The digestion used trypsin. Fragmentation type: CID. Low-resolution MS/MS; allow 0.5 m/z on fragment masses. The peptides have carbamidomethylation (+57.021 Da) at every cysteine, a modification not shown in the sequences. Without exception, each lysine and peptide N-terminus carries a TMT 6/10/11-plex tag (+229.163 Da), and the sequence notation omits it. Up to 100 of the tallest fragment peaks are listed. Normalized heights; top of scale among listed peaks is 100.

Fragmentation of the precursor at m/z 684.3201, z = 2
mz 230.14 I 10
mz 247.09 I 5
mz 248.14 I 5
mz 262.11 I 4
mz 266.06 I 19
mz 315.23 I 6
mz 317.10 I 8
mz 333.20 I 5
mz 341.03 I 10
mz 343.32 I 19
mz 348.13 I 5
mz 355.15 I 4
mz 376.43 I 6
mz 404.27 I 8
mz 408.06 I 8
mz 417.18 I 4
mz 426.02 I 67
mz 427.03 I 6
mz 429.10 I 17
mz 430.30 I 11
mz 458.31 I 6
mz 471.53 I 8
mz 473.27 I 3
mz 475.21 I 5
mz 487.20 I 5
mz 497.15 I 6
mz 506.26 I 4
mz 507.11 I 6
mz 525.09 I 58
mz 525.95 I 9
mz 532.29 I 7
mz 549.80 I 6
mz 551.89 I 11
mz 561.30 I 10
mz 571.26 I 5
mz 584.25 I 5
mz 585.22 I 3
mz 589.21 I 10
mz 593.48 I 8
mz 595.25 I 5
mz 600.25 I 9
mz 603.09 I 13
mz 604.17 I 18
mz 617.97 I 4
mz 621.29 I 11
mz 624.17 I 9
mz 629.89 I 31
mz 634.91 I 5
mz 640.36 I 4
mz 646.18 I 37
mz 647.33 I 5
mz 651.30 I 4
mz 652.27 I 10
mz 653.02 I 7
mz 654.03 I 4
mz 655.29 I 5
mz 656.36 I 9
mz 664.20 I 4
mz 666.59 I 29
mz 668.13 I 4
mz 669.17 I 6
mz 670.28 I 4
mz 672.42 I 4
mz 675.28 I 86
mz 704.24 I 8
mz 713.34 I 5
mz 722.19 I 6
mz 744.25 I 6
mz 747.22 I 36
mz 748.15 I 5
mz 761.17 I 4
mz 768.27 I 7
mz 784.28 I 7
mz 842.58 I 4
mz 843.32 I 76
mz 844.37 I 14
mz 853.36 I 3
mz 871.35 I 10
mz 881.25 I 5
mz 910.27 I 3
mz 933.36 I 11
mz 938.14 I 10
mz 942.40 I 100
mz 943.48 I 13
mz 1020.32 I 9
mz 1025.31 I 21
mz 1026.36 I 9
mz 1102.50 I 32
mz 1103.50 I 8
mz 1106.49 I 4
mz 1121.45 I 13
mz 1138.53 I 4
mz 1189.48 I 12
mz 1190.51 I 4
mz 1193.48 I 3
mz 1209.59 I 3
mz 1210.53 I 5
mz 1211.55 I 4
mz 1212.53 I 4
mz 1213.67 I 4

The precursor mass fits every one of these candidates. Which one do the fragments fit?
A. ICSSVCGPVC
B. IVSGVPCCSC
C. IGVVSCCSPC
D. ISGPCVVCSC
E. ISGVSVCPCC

Candidate D. b and y ions that find a matching peak: 3 for A, 7 for B, 3 for C, 17 for D and 7 for E.

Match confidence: 99%
Peak assignments: 266.06: y2, 315.23: a1, 343.32: b1, 408.06: y3-H2O, 426.02: y3, 427.03: y3 M+1, 487.20: b3, 507.11: y4-H2O, 525.09: y4, 525.95: y4 M+1, 584.25: b4, 624.17: y5, 675.28: precursor-H2O++, 744.25: b5, 784.28: y6, 843.32: b6, 844.37: b6 M+1, 881.25: y7, 938.14: y8, 942.40: b7, 943.48: b7 M+1, 1025.31: y9, 1026.36: y9 M+1, 1102.50: b8, 1103.50: b8 M+1, 1189.48: b9, 1190.51: b9 M+1